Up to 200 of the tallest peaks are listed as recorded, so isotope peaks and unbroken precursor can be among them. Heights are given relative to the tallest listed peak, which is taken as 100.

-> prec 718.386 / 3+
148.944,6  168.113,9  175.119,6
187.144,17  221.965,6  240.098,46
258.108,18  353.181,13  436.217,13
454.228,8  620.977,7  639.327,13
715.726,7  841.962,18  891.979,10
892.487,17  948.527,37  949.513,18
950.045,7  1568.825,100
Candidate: EQLTLGLDRVFEIGPYFR (90%)
PTMs: none
Chemical formula: C100H153N25O28
Monoisotopic mass: 2152.1317 Da
Intensity explained: 71%
Bond coverage: 5 of 17
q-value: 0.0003
Protein match: Aspartate--tRNA(Asp) ligase (aspS1, A0A060HLS2)
Protein's organism: Nitrososphaera viennensis
Observed mass: 2152.136 Da
Order not shown by the fragments: E1-Q2, T4-L5, G6-I13, G14-F17
Fragment ions:
mz,ion
175.119,y1
639.327,y5
1568.825,y13
891.979,y15^2
948.527,y16^2
258.108,b2
240.098,b2-18
353.181,b3-18
454.228,b4-18
892.487,y15^2 isotope

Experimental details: This one is from Nitrososphaera viennensis EN76. Conditions of this sample: strain: EN76; material: cells; treatment: copper limitation (TETA chelator); time: 13 days; extract: TRIzol protein extract. Proteins were proteolysed with trypsin. Data were collected on Q Exactive Plus. Charge deconvolution was applied to those fragments whose charge was readable.